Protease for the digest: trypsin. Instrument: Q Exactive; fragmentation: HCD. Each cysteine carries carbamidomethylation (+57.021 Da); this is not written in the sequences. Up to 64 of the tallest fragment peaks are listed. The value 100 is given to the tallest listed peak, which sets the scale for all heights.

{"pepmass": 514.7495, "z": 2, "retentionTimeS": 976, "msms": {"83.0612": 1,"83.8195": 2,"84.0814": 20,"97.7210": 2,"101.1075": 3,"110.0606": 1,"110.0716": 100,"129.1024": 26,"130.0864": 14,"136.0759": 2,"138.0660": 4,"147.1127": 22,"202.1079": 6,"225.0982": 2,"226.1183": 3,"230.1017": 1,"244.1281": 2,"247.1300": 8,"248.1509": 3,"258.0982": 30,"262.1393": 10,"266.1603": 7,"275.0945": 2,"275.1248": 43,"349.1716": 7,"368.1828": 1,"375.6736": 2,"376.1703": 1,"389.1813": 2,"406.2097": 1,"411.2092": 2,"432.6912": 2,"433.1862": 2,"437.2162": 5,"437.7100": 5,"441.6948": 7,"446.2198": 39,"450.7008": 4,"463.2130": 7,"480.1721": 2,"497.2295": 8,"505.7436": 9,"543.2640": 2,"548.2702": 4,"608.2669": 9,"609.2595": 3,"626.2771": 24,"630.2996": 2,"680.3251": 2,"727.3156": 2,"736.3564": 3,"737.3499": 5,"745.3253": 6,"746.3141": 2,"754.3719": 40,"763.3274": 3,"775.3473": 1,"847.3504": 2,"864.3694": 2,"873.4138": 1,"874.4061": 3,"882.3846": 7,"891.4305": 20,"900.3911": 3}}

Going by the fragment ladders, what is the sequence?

Converting the precursor at m/z 514.7495 (2+) to neutral mass gives 1027.484 Da.

Take water plus a proton (19.018) as the start and read the y series from the C-terminus:
y1 147.1127: +128.0949 = K
y2 262.1393: +115.0266 = D
y3 349.1716: +87.0323 = S
y4 463.2130: +114.0414 = N
y5 626.2771: +163.0641 = Y
y6 754.3719: +128.0948 = K
y7 891.4305: +137.0586 = H
Gap between the last y ion and the whole peptide (MH+): 137.06 = H

b series from the N-terminal end, starting value H+ (1.007):
b2 275.1248: +274.1175 = tentatively H + H
b 680.3251: +405.2003 = residues left unassigned
b 882.3846: +202.0595 = perhaps A + M, or D + S (order unknown)
Mass difference, last b ion to MH+ minus H2O: 128.10 = K

The matched peptide reads HHKYNSDK and has a calculated mass of 1027.484 Da.

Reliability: 0.99
Matched peaks:
ion	m/z
y1	147.1127
y2	262.1393
y3	349.1716
y4	463.2130
y5	626.2771
y6	754.3719
y7	891.4305
y7^2	446.2198
b2	275.1248
b5	680.3251
b7	882.3846
b7^2	441.6948
y1-H2O	129.1024
y1-NH3	130.0864
y2-H2O	244.1281
y5-H2O	608.2669
y6-H2O	736.3564
y6-NH3	737.3499
y7-H2O	873.4138
y7-NH3	874.4061
y7-H2O^2	437.2162
y7-NH3^2	437.7100
b4-H2O	548.2702
b7-H2O	864.3694
b7-H2O^2	432.6912
b7-NH3^2	433.1862
a2	247.1300
precursor-H2O^2	505.7436
internal HK	266.1603
internal KYN	406.2097
internal YNSD	480.1721
internal HKYN	543.2640
K-NH3 immonium	84.0814
K immonium	101.1075
H immonium	110.0716
Y immonium	136.0759